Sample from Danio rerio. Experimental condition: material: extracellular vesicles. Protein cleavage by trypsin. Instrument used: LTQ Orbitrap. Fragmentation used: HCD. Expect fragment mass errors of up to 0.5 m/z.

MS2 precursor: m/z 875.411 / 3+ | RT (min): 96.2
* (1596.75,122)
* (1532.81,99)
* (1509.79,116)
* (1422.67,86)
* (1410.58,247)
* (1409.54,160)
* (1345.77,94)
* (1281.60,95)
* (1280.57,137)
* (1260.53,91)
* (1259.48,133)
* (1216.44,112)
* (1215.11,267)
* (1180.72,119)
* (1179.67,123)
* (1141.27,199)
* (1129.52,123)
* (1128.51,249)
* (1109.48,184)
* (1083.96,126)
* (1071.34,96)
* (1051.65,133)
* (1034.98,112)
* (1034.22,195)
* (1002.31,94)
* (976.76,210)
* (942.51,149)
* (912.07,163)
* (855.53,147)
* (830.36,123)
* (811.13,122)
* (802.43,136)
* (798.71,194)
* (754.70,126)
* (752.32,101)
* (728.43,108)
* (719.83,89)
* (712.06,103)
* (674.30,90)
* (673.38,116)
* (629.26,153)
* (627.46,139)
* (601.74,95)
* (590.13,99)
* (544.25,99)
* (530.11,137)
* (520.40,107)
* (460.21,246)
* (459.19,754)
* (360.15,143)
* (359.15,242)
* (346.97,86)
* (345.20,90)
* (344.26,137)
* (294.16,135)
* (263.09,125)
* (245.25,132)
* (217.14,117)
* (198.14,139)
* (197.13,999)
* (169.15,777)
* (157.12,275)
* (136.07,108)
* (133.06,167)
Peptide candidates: {"[+26.0157]-VAFDVDENLSVETANEHVYATM[+15.9949]K": "90%"}
Calculated monoisotopic mass: 2623.2112 Da
Share of listed intensity explained: 48%
Bonds covered: 13 of 22
Protein's organism: Danio rerio
Precursor neutral mass: 2623.211 Da
Stretches of unproven order: V1-A2, N8-L9, T13-H17, Y19-T21, M22-K23
Explained peaks:
m/z 294.16: y2+
m/z 629.26: y5+
m/z 728.43: y6+
m/z 1280.57: y11+
m/z 1409.54: y12+
m/z 754.70: y13++
m/z 798.71: y14++
m/z 912.07: y16++
m/z 976.76: y17++
m/z 1034.22: y18++
m/z 1083.96: y19++
m/z 1141.27: y20++
m/z 197.13: b2+
m/z 344.26: b3+
m/z 459.19: b4+
m/z 673.38: b6+
m/z 802.43: b7+
m/z 169.15: a2+
m/z 136.07: imm(Y)
m/z 460.21: b4+ 13C
m/z 1281.60: y11+ 13C